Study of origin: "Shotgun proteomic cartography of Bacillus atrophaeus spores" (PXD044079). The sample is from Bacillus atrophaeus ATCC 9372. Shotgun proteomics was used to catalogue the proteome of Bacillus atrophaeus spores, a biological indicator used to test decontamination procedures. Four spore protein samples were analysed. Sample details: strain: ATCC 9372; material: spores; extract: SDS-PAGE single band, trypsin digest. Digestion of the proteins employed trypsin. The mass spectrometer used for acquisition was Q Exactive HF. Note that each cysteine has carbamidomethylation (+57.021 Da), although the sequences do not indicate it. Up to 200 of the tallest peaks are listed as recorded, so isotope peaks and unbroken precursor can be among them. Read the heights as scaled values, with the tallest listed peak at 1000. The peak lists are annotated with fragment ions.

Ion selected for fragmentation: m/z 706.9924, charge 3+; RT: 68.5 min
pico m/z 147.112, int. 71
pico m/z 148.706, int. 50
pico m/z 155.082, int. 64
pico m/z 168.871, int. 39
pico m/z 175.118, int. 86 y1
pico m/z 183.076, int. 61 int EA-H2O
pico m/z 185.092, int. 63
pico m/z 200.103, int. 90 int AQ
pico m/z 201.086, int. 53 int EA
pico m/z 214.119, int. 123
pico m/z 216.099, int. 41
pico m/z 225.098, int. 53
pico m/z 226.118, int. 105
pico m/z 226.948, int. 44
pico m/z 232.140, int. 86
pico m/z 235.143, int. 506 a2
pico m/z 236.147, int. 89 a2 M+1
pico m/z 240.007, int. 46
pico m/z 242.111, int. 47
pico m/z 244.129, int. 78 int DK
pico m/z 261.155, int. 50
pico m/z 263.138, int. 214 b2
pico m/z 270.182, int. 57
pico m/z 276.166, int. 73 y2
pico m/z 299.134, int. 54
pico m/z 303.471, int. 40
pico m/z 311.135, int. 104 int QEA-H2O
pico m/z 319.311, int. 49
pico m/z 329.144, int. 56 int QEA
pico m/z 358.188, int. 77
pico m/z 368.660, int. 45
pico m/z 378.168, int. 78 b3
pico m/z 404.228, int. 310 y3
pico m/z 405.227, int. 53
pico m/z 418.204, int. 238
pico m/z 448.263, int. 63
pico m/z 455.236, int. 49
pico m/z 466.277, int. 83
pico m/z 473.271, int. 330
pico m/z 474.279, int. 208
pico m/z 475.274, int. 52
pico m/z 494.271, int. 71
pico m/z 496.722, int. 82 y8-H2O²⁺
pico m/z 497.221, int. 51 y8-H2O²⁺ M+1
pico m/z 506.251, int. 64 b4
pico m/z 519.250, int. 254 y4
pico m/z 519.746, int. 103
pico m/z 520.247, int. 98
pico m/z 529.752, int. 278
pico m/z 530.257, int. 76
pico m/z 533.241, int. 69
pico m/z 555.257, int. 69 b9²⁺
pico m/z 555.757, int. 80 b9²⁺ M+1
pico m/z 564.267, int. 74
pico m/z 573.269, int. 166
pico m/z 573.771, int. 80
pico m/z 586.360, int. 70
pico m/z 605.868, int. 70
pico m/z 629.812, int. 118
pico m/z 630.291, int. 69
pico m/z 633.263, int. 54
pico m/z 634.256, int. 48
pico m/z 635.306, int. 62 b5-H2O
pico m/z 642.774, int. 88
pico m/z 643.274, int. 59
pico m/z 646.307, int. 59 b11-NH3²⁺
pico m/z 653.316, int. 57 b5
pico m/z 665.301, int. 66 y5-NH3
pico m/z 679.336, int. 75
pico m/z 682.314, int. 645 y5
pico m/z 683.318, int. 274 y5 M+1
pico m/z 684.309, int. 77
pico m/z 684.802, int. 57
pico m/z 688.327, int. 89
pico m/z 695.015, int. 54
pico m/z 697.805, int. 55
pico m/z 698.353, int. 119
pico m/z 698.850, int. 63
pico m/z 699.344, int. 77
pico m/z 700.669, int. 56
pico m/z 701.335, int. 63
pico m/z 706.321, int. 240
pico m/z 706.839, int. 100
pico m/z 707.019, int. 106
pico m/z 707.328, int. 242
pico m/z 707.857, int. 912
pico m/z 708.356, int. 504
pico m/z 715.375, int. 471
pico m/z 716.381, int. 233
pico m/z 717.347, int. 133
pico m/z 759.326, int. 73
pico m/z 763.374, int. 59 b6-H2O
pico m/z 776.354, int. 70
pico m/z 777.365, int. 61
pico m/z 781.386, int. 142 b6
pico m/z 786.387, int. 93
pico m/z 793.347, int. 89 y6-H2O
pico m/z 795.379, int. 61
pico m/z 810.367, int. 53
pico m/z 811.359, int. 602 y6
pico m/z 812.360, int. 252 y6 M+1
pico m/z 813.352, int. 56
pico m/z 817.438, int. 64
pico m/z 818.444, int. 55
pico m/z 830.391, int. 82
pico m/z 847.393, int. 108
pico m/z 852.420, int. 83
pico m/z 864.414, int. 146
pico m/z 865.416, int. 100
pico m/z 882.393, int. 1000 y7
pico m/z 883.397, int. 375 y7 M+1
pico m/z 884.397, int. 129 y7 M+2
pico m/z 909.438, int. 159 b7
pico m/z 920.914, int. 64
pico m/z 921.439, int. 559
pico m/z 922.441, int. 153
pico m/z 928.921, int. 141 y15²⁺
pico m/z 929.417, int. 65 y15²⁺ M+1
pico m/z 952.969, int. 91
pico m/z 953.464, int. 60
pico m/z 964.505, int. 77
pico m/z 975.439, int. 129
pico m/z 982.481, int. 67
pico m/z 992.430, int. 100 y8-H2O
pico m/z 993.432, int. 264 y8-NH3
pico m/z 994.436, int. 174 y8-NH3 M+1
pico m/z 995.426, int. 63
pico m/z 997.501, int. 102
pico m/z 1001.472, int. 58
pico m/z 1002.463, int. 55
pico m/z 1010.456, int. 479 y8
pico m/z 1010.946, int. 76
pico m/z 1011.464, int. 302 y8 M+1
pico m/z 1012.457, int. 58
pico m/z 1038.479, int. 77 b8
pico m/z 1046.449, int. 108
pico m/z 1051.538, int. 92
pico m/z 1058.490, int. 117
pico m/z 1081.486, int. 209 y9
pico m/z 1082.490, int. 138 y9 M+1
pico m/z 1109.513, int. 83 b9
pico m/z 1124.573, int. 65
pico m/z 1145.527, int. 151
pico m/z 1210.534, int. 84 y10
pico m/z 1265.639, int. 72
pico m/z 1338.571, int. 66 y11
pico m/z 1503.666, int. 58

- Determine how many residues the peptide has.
  Peptide length = 17 residues.

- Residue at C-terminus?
  Arginine [R].

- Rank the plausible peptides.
  VYDKFQQEAQAEYDQTR (90%)
Probably co-isolated: GVLSHGFALDGEGR, charge 2, m/z 707.86; its peaks: y2 232.14, b3 270.18, y4 418.20, b5 494.27, y7 717.35, y8 864.41, y9 921.44, b10 997.50, y11 1145.53